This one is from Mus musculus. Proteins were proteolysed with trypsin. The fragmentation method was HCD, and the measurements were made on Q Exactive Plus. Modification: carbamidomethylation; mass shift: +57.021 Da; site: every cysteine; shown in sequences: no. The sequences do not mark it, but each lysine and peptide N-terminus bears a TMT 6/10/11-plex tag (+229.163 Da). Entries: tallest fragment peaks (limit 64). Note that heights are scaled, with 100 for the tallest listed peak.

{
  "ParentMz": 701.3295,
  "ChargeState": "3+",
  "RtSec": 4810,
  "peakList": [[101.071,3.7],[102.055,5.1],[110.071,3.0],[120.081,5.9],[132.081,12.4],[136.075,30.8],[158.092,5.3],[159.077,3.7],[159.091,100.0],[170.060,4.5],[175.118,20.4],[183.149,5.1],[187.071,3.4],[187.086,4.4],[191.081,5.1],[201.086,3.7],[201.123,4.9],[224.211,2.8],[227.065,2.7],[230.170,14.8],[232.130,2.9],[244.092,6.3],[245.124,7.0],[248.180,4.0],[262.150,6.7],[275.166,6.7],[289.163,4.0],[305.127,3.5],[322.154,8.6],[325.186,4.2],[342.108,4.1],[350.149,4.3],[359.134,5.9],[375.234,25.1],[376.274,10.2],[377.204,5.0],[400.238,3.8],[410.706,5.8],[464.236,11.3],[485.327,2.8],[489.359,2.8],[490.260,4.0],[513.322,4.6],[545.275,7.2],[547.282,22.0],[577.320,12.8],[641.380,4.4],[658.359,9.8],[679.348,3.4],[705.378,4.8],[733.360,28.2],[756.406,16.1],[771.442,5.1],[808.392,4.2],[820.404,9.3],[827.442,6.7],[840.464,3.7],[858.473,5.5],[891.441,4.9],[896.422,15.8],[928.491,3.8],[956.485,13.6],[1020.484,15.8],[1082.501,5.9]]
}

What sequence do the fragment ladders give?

For precursor m/z 701.3295 and charge 3+: neutral mass 2100.967 Da.

For the y series, read from the C-terminus and start from water plus a proton (19.018):
y1 175.118: +156.100 = R
y2 262.150: +87.032 = S
y3 375.234: +113.084 = L/I
y4 490.260: +115.026 = D
y5 547.282: +57.022 = G
y6 733.360: +186.078 = W
y7 896.422: +163.062 = Y
y8 1082.501: +186.079 = W
Spacing between the final y ion and MH+: 1019.47 = a stretch that the mass alone does not identify

b fragments, read from the N-terminus, starting with one proton (1.007):
b1 377.204: +376.197 = M(+15.99) with the terminal +229.16
b2 464.236: +87.032 = S
b3 577.320: +113.084 = L/I
b4 705.378: +128.058 = Q
b5 820.404: +115.026 = D
b6 891.441: +71.037 = A
b7 1020.484: +129.043 = E

Calculated mass 2100.978 Da; matched peptide M[Oxidation]SLQDAEWYWGDISR. Telling L from I takes more than these masses.

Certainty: 0.99
Annotation: 175.118 y1, 262.150 y2, 375.234 y3, 490.260 y4, 547.282 y5, 733.360 y6, 896.422 y7, 1082.501 y8, 377.204 b1, 464.236 b2, 577.320 b3, 705.378 b4, 820.404 b5, 891.441 b6, 1020.484 b7, 158.092 y1-17, 245.124 y2-17, 400.238 b2-64, 513.322 b3-64, 641.380 b4-64, 756.406 b5-64, 827.442 b6-64, 956.485 b7-64, 159.077 internal DA-28, 187.071 internal DA, 201.086 internal AE, 201.123 internal SL, 244.092 internal QD, 322.154 internal WY-28, 350.149 internal WY, 359.134 internal WGD, 101.071 imm. Q, 102.055 imm. E, 136.075 imm. Y, 159.091 imm. W, 230.170 cleaved tag